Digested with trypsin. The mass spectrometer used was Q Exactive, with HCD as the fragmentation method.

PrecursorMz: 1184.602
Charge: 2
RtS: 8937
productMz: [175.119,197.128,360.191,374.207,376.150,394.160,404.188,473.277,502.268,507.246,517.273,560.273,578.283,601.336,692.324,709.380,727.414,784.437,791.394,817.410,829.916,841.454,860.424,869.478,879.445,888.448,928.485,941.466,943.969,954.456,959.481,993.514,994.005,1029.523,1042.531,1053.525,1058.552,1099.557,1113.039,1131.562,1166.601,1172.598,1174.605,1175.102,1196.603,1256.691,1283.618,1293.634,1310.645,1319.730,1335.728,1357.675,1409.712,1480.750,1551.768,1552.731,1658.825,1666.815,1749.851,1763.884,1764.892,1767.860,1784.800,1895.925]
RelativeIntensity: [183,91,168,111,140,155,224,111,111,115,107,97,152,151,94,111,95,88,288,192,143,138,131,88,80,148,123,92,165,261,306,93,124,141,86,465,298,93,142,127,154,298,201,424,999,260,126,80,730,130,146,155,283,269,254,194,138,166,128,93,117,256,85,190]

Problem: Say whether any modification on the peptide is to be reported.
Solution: None.

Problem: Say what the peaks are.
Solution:
y1 175.119
y3 404.188
y4 517.273
y6 727.414
y7 784.437
y8 841.454
y9 928.485
y10 1042.531
y11 1099.557
y12 1196.603
y13 1310.645
y14 1409.712
y15 1480.750
y17 1666.815
y18 1767.860
y19 1895.925
b2 197.128
b3 360.191
b4 473.277
b5 601.336
b7 817.410
b8 888.448
b9 959.481
b10 1058.552
b11 1172.598
y13-NH3 1293.634
y18-H2O 1749.851
b9-H2O 941.466
internal PYI 374.207
internal PYIQ 502.268

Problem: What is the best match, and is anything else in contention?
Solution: VPYIQTDAAVNPGNSGGPLINDR
Conf.: confident

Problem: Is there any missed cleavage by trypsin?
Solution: None were missed.

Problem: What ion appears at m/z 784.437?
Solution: At m/z 784.437: y7, corresponding to the last 7 residues (GPLINDR), charge 1+.

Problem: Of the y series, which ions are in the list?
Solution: y1, y3, y4, y6, y7, y8, y9, y10, y11, y12, y13, y14, y15, y17, y18 and y19.

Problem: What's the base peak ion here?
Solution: Assignment for m/z 1196.603: y12, i.e. the last 12 residues (PGNSGGPLINDR), charge 1+.